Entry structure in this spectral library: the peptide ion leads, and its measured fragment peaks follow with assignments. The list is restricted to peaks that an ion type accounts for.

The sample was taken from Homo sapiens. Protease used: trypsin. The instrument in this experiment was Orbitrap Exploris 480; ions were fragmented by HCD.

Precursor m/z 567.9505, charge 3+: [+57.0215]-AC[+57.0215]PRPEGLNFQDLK
120.08	63.8 Imm-F
129.10	79.3 y1-H2O
130.09	46.7 y1-NH3
133.04	56.5 Imm-C(cam)
147.11	100.0 y1
260.20	96.3 y2
261.10	50.7 a2
289.10	26.4 b2
375.22	16.9 y3
537.27	15.4 int PRPEG
650.36	31.8 y5
764.40	51.9 y6
1160.59	18.3 y10
Conf.: 0.90